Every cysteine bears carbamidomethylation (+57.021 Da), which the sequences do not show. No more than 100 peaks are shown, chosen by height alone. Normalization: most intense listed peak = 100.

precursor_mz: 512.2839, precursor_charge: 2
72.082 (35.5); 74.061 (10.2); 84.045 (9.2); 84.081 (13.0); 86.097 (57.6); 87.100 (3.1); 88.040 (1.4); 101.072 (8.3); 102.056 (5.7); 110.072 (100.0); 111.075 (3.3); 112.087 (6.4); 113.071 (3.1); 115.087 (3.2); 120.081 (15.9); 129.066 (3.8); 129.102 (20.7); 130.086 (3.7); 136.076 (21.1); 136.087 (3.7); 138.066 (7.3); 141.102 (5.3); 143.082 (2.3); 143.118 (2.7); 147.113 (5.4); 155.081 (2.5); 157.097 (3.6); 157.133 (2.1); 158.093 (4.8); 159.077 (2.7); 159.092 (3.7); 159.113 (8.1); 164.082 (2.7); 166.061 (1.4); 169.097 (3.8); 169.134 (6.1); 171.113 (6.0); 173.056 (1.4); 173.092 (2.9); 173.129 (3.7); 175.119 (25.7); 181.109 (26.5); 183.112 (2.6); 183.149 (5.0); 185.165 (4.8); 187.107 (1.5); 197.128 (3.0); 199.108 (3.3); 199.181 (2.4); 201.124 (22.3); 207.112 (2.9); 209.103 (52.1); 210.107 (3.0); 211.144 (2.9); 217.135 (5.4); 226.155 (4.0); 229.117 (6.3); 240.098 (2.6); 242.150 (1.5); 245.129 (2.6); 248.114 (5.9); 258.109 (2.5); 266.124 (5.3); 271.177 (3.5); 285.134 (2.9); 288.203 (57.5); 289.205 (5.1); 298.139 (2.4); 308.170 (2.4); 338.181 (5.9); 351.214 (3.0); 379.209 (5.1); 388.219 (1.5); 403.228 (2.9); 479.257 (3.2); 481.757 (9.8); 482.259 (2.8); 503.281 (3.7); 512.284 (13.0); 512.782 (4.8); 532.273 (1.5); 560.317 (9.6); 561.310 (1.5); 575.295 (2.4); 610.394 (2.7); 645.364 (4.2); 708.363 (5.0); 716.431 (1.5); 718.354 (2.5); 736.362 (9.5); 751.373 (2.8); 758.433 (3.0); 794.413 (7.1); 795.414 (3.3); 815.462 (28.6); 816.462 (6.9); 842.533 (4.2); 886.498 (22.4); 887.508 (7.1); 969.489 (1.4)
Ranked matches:
  HAGLLEDLR (almost certain)
Calculated mass: 1022.5509 Da; Error: +2.3 ppm; Share of listed intensity explained: 63%; Bonds covered: 8 of 8; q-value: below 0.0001; Protein match: Uncharacterized protein (MXAN_7350, Q1CVW5); Location: 377-385; Order taken from the database: none
Annotation: immonium H (110.07); immonium L/I (86.10); y2+ (288.20); b2+ (209.10); y7+ (815.46); a2+ (181.11); y1+ (175.12); y8+ (886.50); int DL-CO (201.12); prec++ (512.28); b7+ (736.36); immonium E-H2O (84.05); int AG-CO (101.07); y8+ isotope (887.51); y7+ isotope (816.46); immonium R-NH3 (112.09); int DL (229.12); int GL (171.11); b3-H2O+ (248.11); immonium E (102.06); b3+ (266.12); y2+ isotope (289.21); b4+ (379.21); a7+ (708.36); y1-NH3+ (158.09); prec++ isotope (512.78); int AG (129.07); prec-H2O++ (503.28); y2-NH3+ (271.18); immonium H isotope (111.08); immonium L/I isotope (87.10); a4+ (351.21); b2+ isotope (210.11); y3+ (403.23); int GL-CO (143.12); b7-H2O+ (718.35); y4+ (532.27); int AGL (242.15); immonium D (88.04)

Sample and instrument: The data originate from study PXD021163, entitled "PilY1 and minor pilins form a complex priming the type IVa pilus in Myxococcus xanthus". Species of origin: Myxococcus xanthus DK 1622. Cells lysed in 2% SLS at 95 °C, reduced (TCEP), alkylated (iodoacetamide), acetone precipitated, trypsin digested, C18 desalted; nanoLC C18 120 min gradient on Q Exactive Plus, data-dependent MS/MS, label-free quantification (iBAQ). The sample: strain: DK1622 derivative. The digestion used trypsin.